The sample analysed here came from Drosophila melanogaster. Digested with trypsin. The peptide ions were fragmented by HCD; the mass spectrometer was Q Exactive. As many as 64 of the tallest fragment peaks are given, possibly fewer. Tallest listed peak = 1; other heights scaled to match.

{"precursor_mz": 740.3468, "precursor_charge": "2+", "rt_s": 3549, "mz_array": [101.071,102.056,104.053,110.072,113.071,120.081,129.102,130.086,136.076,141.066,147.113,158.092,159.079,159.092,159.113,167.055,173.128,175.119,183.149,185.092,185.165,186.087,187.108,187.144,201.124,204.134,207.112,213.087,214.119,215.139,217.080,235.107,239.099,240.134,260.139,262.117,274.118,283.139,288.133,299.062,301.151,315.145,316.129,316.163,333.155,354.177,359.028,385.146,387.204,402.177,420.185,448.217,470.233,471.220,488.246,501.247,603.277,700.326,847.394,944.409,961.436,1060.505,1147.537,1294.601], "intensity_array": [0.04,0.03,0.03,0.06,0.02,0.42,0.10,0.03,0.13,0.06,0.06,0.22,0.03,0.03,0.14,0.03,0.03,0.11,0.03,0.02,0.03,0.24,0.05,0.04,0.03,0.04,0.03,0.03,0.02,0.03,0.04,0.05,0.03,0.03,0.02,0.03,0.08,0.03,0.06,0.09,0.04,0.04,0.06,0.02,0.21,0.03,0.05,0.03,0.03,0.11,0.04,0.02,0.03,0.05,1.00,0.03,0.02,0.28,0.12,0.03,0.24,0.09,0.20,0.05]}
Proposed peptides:
1) NAFSVNFPDPSER 0.99
Elemental formula: C65H94N18O22
Calculated monoisotopic mass: 1478.6790 Da
Precursor mass error: +0.0 ppm
Explained intensity: 76%
Backbone bonds with an ion: 9 of 12
Observed mass: 1478.679 Da
Residues whose order the peaks leave open: N1-A2, P10-E12
Identified fragments: E immonium at 102.06 | F immonium at 120.08 | a2 at 158.09 | internal-SV-CO at 159.11 | y1 at 175.12 | internal-PS at 185.09 | b2 at 186.09 | internal-SV at 187.11 | internal-FS-CO at 207.11 | internal-PD at 213.09 | internal-VN at 214.12 | internal-SE at 217.08 | internal-FS at 235.11 | internal-NF at 262.12 | internal-SVN-H2O at 283.14 | internal-SVN at 301.15 | b3-H2O at 315.15 | b3-NH3 at 316.13 | b3 at 333.16 | b4-H2O at 402.18 | b4 at 420.19 | internal-FSVN at 448.22 | y4-H2O at 470.23 | y4-NH3 at 471.22 | y4 at 488.25 | b5-H2O at 501.25 | y5 at 603.28 | y6 at 700.33 | y7 at 847.39 | y8-NH3 at 944.41 | y8 at 961.44 | y9 at 1060.51 | y10 at 1147.54 | y11 at 1294.60